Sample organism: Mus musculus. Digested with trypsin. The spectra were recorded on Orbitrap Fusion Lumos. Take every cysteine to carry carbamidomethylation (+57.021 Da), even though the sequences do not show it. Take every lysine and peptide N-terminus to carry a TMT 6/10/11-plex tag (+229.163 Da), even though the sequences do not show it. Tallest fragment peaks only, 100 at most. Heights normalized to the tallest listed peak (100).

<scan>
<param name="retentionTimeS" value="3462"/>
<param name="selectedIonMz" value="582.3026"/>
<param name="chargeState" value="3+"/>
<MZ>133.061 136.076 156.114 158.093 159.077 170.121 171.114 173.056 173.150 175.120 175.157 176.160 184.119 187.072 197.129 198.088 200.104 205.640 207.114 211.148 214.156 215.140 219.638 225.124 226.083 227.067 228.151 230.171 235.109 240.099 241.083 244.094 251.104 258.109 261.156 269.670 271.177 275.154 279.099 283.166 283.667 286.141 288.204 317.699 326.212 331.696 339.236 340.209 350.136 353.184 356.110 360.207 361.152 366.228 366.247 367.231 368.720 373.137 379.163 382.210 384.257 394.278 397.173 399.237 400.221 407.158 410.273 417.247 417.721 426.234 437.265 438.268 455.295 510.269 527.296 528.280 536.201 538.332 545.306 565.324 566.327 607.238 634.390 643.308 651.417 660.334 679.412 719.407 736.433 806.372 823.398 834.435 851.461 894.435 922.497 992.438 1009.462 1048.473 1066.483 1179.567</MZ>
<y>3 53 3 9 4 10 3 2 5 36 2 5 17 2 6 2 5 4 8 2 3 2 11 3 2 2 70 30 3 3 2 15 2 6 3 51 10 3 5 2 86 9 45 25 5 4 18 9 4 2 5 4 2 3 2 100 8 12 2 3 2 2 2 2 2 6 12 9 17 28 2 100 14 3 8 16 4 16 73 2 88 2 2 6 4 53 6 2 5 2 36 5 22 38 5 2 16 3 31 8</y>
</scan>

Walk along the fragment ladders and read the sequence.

The precursor m/z of 582.3026 at charge 3+ translates to a neutral mass of 1743.886 Da.

y ions, from the C-terminus, starting at water plus a proton (19.018):
y1 175.120: +156.102 = R
y2 288.204: +113.084 = L/I
y3 417.247: +129.043 = E
y4 545.306: +128.059 = Q
y5 660.334: +115.028 = D
y6 823.398: +163.064 = Y
y7 894.435: +71.037 = A
y8 1009.462: +115.027 = D
y9 1066.483: +57.021 = G
y10 1179.567: +113.084 = L/I
Gap between the last y ion and the whole peptide (MH+): 565.33 = a gap, left open

b ladder, read from the N-terminal end, beginning with a proton (1.007):
b1 367.231: +366.224 = H with the terminal +229.16
b2 438.268: +71.037 = A
b3 566.327: +128.059 = Q
b4 679.412: +113.085 = L/I
b5 736.433: +57.021 = G
b6 851.461: +115.028 = D
b7 922.497: +71.036 = A

The match is the peptide HAQLGDAYDQEIR. Its calculated mass is 1743.874 Da. The steps do not tell L from I, so the letters chosen there are not shown by the ladders.

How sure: almost certain, 99%
Annotated peaks: {"b1": 367.231, "b2": 438.268, "b3": 566.327, "b3++": 283.667, "y4": 545.306, "immonium Y": 136.076, "y5": 660.334, "y2": 288.204, "y7": 894.435, "y1": 175.120, "y6": 823.398, "y9": 1066.483, "whole tag": 230.171, "b6++": 426.234, "b6": 851.461, "a1": 339.236, "b6-NH3++": 417.721, "b1++": 184.119, "y4-NH3": 528.280, "a3": 538.332, "y8": 1009.462, "int DQ": 244.094, "a2": 410.273, "int DQE": 373.137, "b2++": 219.638, "y2-NH3": 271.177, "b4++": 340.209, "y3": 417.247, "int LGD": 286.141, "y1-NH3": 158.093, "int AY-CO": 207.114, "y4-H2O": 527.296, "b5++": 368.720, "y10": 1179.567, "b4": 679.412, "y5-NH3": 643.308, "int QE": 258.109, "int YDQ": 407.158, "int YD": 279.099, "b7": 922.497, "b6-NH3": 834.435, "int AQ": 200.104, "b5": 736.433, "b5-NH3++": 360.207, "int YDQE": 536.201, "a4": 651.417, "b4-NH3++": 331.696, "int DA-CO": 159.077, "int DAY": 350.136, "y9-H2O": 1048.473, "b3-NH3++": 275.154, "int AY": 235.109, "int LG": 171.114, "int QE-H2O": 240.099, "int YD-CO": 251.104, "b5-NH3": 719.407, "y3-H2O": 399.237, "y3-NH3": 400.221, "int GD": 173.056, "int DA": 187.072, "y8-NH3": 992.438, "y6-NH3": 806.372}